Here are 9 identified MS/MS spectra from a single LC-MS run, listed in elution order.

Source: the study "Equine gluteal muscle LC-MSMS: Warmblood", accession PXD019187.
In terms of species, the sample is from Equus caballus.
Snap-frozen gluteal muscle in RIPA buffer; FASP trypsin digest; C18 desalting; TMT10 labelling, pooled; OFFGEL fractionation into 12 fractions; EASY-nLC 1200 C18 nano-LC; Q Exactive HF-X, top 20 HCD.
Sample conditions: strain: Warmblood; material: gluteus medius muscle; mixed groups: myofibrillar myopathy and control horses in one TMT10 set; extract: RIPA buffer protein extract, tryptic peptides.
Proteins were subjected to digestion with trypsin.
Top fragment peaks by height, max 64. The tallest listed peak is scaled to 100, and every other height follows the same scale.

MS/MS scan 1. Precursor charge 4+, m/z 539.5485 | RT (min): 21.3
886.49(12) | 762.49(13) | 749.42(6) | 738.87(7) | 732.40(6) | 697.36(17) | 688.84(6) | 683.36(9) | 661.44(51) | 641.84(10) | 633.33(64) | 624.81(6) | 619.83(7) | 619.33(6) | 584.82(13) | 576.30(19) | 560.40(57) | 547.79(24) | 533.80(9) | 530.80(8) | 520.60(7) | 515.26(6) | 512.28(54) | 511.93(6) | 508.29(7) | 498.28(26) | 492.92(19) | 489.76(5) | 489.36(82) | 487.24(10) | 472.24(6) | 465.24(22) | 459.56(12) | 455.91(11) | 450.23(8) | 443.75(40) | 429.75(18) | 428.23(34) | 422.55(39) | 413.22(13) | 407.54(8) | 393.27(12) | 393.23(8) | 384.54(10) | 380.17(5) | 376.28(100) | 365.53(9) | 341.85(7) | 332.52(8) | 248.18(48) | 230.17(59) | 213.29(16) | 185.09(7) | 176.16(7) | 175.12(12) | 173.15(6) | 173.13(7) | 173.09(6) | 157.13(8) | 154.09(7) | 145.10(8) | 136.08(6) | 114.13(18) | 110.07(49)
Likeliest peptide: [TMT6plex]-ERPHHHAGNQTTALK[TMT6plex]
Est. probability: 99%
Matched intensity: 64%; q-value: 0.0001
What each peak is:
376.28 y1
489.36 y2
633.33 b9 2+
230.17 cleaved tag
560.40 y3
512.28 b6 2+
661.44 y4
110.07 H immonium
443.75 b5 2+
422.55 b9 3+
547.79 b7 2+
465.24 b10 3+
576.30 b8 2+
697.36 b10 2+
762.49 y5
886.49 b5
384.54 b8 3+
365.53 b7 3+
145.10 int TA-CO
341.85 b6 3+
738.87 b11-H2O 2+
173.09 int TA
624.81 b9-NH3 2+
688.84 b10-NH3 2+
732.40 b4-NH3
749.42 b4
380.17 int HAGN

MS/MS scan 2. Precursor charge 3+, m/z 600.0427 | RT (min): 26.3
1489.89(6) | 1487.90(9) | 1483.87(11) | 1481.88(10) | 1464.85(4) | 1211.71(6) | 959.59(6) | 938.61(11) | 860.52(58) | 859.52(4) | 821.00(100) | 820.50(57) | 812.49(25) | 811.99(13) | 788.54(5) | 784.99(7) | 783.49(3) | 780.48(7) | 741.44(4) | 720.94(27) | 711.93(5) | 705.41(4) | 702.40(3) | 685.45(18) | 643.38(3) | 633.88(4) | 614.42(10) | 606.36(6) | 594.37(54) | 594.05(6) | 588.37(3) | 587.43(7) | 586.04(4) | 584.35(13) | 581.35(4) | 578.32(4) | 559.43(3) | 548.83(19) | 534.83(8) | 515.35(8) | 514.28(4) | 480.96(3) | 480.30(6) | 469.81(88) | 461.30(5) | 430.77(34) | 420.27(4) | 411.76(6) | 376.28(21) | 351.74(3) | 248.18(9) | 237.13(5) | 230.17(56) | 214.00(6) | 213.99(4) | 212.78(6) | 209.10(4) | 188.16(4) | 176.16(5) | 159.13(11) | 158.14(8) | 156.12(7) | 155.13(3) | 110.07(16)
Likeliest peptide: [TMT6plex]-K[TMT6plex]ASDVHAVRK[TMT6plex]
Est. probability: 99%
Matched intensity: 55%; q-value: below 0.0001
What each peak is:
469.81 y6 2+
860.52 b4
230.17 cleaved tag
594.37 p-NH3 3+
430.77 b4 2+
376.28 y1
548.83 b6 2+
685.45 y4-NH3
110.07 H immonium
584.35 b7 2+
938.61 y6
614.42 y3-NH3
515.35 y2-NH3
587.43 b1
411.76 y5-NH3 2+
480.30 b5 2+
594.05 p-H2O 3+
959.59 b5
1211.71 y9
606.36 y9 2+
711.93 b9 2+
461.30 y6-NH3 2+
237.13 int VH
633.88 b8 2+
209.10 int HA
420.27 y5 2+
559.43 a1
351.74 y4 2+

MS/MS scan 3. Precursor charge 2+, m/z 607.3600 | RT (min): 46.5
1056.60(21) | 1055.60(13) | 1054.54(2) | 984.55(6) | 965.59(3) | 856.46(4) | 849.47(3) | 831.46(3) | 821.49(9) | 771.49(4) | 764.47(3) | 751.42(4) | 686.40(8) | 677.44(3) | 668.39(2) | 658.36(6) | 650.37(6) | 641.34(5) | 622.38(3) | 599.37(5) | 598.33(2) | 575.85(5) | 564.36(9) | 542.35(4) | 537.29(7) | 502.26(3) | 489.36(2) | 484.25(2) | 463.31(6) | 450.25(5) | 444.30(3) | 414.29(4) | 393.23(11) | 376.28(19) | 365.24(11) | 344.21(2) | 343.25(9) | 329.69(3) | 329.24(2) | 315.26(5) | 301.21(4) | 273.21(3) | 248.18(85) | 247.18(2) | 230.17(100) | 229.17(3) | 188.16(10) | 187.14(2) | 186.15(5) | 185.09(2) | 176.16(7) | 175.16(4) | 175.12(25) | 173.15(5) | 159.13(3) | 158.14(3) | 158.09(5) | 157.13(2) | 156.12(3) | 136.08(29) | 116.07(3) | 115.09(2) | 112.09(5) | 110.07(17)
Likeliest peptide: [TMT6plex]-YGSLTSK[TMT6plex]
Est. probability: 99%
Matched intensity: 40%; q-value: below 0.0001
What each peak is:
230.17 cleaved tag
136.08 Y immonium
376.28 y1
393.23 b1
365.24 a1
821.49 y6
564.36 y3
537.29 b3
650.37 b4
463.31 y2
450.25 b2
751.42 b5
677.44 y4
622.38 a4
764.47 y5

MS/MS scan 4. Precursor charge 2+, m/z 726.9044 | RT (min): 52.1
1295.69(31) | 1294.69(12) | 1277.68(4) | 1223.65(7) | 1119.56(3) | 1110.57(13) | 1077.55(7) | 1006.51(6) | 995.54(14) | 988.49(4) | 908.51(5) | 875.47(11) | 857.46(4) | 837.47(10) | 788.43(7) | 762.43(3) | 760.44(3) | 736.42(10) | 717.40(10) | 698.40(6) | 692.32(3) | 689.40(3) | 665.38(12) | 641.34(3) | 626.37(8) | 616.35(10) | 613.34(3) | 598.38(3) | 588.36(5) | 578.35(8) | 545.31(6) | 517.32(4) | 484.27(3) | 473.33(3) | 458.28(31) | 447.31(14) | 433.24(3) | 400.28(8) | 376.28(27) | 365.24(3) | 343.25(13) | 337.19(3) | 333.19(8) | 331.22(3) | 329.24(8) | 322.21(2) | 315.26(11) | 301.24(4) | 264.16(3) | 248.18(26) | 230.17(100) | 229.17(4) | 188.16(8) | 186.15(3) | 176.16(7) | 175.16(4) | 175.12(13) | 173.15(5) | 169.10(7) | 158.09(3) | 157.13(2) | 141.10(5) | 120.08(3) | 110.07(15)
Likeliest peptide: [TMT6plex]-LDSATASMAK[TMT6plex]
Est. probability: 99%
Matched intensity: 59%; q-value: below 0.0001
What each peak is:
230.17 cleaved tag
458.28 b2
376.28 y1
447.31 y2
995.54 y8
343.25 b1
1110.57 y9
665.38 y4
315.26 a1
875.47 b7
717.40 b5
736.42 y5
616.35 b4
837.47 y6
578.35 y3
788.43 b6
1077.55 b9
1006.51 b8
545.31 b3
908.51 y7
588.36 a4
988.49 b8-H2O
517.32 a3
857.46 b7-H2O
760.44 a6
689.40 a5

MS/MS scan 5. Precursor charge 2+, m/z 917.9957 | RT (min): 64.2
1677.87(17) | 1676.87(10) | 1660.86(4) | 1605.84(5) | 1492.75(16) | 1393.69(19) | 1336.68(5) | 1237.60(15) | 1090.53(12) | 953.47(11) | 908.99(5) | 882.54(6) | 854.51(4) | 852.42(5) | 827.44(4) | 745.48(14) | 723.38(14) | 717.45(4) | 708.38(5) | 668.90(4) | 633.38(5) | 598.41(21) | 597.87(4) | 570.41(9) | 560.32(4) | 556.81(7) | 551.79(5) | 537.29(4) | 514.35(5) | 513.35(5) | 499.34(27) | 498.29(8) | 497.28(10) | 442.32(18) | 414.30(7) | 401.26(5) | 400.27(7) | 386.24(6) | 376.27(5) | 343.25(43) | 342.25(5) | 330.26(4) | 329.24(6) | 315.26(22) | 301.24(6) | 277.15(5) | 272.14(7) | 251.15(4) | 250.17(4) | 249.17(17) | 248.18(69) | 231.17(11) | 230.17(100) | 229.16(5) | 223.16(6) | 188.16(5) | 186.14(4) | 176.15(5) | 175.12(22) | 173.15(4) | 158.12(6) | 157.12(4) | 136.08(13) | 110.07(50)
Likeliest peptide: [TMT6plex]-LVGVFHTEYGTLNR
Est. probability: 99%
Matched intensity: 52%; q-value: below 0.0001
What each peak is:
230.17 cleaved tag
110.07 H immonium
343.25 b1
315.26 a1
598.41 b4
1393.69 y12
442.32 b2
1492.75 y13
1237.60 y10
723.38 y6
745.48 b5
136.08 Y immonium
1090.53 y9
953.47 y8
570.41 a4
882.54 b6
852.42 y7
708.38 b11-H2O 2+
908.99 p-H2O 2+
560.32 y5

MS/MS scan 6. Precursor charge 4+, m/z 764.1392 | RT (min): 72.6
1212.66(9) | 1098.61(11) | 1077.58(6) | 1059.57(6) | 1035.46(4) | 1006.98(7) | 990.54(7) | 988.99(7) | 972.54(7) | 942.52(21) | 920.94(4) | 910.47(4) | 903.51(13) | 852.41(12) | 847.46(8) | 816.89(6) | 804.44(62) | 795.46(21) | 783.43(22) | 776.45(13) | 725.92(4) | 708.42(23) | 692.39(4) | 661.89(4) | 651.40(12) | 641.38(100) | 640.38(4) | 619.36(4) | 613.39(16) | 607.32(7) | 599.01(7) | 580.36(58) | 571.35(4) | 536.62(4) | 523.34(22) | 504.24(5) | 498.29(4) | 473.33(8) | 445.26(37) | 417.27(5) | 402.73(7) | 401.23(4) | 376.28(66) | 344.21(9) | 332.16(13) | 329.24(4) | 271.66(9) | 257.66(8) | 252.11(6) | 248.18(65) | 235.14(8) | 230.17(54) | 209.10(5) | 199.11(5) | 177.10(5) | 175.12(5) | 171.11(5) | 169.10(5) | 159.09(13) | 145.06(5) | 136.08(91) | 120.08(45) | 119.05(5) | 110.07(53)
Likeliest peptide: [TMT6plex]-NTPVYVSSPTWENHNGVFSGAGFK[TMT6plex]
Est. probability: 99%
Matched intensity: 75%; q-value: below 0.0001
What each peak is:
641.38 b4
136.08 Y immonium
376.28 y1
804.44 b5
580.36 y3
230.17 cleaved tag
110.07 H immonium
120.08 F immonium
445.26 b2
708.42 y5
523.34 y2
942.52 y7
795.46 y6
613.39 a4
903.51 b6
776.45 a5
159.09 W immonium
651.40 y4
1098.61 y9
1212.66 y10
344.21 b1
990.54 b7
988.99 y16 2+
972.54 b7-H2O
1006.98 b16 2+
1077.58 b8
252.11 int NH
1059.57 b8-H2O
199.11 int TP
171.11 int TP-CO
417.27 a2
145.06 int SG

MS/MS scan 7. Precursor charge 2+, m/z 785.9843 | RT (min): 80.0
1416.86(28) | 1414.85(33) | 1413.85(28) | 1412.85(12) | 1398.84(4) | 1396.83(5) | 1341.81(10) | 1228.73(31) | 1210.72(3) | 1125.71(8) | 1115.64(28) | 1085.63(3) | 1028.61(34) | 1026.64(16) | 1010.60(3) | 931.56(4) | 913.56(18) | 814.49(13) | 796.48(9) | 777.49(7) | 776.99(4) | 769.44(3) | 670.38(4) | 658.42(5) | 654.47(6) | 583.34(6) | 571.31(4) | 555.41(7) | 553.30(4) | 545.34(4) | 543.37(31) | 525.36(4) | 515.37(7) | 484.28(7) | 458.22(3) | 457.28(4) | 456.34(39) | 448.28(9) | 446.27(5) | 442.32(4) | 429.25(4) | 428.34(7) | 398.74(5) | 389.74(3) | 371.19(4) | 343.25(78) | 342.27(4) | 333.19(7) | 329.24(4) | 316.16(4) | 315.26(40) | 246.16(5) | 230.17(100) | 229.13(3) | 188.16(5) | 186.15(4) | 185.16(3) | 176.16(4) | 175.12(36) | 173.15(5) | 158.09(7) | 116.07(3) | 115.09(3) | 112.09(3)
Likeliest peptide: [TMT6plex]-LLSPSSVLVISAR
Est. probability: 99%
Matched intensity: 74%; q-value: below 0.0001
What each peak is:
230.17 cleaved tag
343.25 b1
315.26 a1
456.34 b2
175.12 y1
1028.61 y10
1228.73 y12
543.37 b3
1115.64 y11
913.56 b7
1026.64 b8
814.49 b6
796.48 b6-H2O
1125.71 b9
333.19 y3
428.34 a2
777.49 p-H2O 2+ M+1
515.37 a3
484.28 int PSSVL
158.09 y1-NH3
583.34 int PSSVLV
658.42 y6
246.16 y2
446.27 y4
931.56 y9
316.16 y3-NH3
776.99 p-H2O 2+
429.25 y4-NH3
457.28 y9-H2O 2+
545.34 y5
525.36 b3-H2O
371.19 int PSSV
112.09 R-NH3 immonium
229.13 y2-NH3
1010.60 y10-H2O
1210.72 y12-H2O

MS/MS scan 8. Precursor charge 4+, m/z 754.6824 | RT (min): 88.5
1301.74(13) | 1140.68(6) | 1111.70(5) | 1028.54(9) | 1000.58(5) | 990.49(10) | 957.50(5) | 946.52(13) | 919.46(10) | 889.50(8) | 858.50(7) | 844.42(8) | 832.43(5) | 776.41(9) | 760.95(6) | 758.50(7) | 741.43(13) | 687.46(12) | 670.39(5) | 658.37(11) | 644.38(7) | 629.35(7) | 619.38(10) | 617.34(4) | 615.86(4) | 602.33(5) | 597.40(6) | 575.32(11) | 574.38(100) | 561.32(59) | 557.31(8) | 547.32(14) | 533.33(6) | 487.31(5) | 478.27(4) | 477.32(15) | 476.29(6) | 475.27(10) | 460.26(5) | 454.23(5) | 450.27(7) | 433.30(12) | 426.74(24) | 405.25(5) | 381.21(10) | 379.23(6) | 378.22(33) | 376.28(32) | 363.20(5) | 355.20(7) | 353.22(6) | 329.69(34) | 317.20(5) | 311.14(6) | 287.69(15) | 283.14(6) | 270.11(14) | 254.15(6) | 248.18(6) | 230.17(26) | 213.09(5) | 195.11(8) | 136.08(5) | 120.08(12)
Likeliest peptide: [TMT6plex]-SPFPPPPPLAAPPPPSVPDGLALPTK[TMT6plex]
Est. probability: 90%
Matched intensity: 57%; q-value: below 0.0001
What each peak is:
574.38 y3
561.32 b3
376.28 y1
230.17 cleaved tag
477.32 y2
287.69 y3 2+
270.11 int PDG
547.32 int PPPLAA
1301.74 b11
120.08 F immonium
687.46 y4
658.37 b4
575.32 int PPPPSV
381.21 int PPSV
195.11 int PP
450.27 int PPLAA
758.50 y5
760.95 y13 2+
1140.68 y9
476.29 int PPPLA
353.22 int PLAA
379.23 int PPLA
533.33 a3
317.20 b1
454.23 int PDGLA
213.09 int PD
405.25 int PPPL
363.20 int APPP
478.27 int PPPSV
Further peaks fit a co-eluting peptide: [TMT6plex]-LGNDFLGITLASSQAVSNAR, charge 3, m/z 755.07; its peaks: y6 617.34, b4 629.35, b5 776.41, y8 832.43, b6 889.50, y9 919.46, b7 946.52, y10 990.49

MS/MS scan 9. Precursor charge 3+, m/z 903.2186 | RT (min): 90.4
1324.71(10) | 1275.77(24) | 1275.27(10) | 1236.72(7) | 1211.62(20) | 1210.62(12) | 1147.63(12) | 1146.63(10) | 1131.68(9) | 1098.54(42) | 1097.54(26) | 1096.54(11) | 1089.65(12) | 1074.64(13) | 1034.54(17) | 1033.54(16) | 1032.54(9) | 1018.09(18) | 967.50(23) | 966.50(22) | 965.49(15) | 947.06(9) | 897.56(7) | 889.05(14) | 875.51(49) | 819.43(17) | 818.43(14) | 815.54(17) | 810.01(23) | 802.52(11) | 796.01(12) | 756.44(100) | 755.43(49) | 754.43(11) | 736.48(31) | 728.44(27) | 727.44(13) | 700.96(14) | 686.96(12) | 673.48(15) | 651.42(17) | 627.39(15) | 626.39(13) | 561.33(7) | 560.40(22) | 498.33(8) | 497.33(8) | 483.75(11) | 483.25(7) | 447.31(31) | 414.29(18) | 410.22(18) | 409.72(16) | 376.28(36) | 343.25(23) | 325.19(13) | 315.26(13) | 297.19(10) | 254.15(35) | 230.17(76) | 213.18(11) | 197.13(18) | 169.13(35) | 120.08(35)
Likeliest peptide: [TMT6plex]-LK[TMT6plex]DK[TMT6plex]EVAFWTELLAK[TMT6plex]
Est. probability: 99%
Matched intensity: 33%; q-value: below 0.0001
What each peak is:
230.17 cleaved tag
376.28 y1
120.08 F immonium
447.31 y2
736.48 b7 2+
810.01 b8 2+
343.25 b1
560.40 y3
1018.09 b11 2+
815.54 b3
651.42 b5 2+
673.48 y4
700.96 b6 2+
1074.64 b12 2+
315.26 a1
1089.65 y7
802.52 y5
947.06 y12 2+
1236.72 y8